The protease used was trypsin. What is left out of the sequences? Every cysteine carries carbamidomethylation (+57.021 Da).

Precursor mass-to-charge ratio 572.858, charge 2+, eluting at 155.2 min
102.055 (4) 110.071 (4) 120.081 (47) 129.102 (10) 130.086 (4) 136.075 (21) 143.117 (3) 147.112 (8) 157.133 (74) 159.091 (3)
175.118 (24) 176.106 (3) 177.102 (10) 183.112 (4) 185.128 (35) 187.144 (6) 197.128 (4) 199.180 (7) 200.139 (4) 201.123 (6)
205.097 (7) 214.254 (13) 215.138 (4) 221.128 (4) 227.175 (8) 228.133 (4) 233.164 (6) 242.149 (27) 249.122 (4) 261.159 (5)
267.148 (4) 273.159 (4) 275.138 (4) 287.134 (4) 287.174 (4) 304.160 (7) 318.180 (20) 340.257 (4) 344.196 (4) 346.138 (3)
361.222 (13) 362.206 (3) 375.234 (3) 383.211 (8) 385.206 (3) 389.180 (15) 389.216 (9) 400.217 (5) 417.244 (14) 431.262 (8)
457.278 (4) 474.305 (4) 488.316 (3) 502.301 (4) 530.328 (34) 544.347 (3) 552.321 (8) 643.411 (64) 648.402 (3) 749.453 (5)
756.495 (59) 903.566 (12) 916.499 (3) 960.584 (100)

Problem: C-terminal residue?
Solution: R, arginine.

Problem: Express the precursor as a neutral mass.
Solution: 1143.701 Da, the result of (m/z minus 1.00728) times 2.

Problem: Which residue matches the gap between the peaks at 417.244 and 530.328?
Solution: Taking the difference yields 113.084, in agreement with leucine or isoleucine (L/I), residue mass 113.084.

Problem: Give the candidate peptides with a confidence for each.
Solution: ALGFLLILER
Certainty: 99%

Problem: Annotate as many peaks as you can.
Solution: 175.118 (y1+) | 304.160 (y2+) | 417.244 (y3+) | 530.328 (y4+) | 643.411 (y5+) | 756.495 (y6+) | 903.566 (y7+) | 960.584 (y8+) | 185.128 (b2+) | 242.149 (b3+) | 389.216 (b4+) | 502.301 (b5+) | 287.134 (y2-NH3+) | 400.217 (y3-NH3+) | 157.133 (a2+) | 361.222 (a4+) | 474.305 (a5+) | 177.102 (int. GF-CO) | 199.180 (int. LL-CO) | 205.097 (int. GF) | 227.175 (int. LL) | 233.164 (int. FL-CO) | 261.159 (int. FL) | 318.180 (int. LGF) | 340.257 (int. LLI) | 431.262 (int. LGFL) | 102.055 (imm. E) | 120.081 (imm. F)

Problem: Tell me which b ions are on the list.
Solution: b2, b3, b4 and b5.